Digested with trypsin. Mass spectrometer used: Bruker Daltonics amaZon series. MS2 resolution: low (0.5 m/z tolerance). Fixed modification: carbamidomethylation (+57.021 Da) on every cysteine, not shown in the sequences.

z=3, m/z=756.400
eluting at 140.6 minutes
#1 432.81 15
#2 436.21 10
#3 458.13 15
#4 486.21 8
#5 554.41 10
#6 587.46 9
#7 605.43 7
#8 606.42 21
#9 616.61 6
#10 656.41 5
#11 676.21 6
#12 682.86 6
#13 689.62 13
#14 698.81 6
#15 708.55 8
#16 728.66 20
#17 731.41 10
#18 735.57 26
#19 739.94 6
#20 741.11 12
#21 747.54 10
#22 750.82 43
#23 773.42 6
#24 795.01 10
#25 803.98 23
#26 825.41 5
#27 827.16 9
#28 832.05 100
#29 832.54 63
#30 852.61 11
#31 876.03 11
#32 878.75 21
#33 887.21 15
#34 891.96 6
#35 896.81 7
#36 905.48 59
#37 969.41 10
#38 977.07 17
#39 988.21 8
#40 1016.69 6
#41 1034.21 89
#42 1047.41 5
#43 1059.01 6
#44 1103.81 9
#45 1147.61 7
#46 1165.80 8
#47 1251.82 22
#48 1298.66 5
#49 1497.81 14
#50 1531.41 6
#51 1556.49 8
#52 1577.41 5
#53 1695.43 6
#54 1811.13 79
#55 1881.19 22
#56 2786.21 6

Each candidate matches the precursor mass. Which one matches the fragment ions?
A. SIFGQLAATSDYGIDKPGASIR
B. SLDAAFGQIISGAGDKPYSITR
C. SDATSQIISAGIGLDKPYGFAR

Answer: B (SLDAAFGQIISGAGDKPYSITR).

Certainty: very high, 99%
Ions assigned: 432.81 = y(7)++; 554.41 = y(10)++; 1251.82 = y(12); 682.86 = y(13)++; 832.05 = y(16)++; 905.48 = y(17)++; 1881.19 = y(18); 1034.21 = y(20)++; 458.13 = b(5); 605.43 = b(6); 1016.69 = b(10); 1103.81 = b(11); 616.61 = b(13)++; 1047.41 = b(21)++; 1147.61 = y(11)-NH3; 587.46 = b(6)-H2O; 773.42 = b(8)-NH3; 750.82 = precursor-H2O+++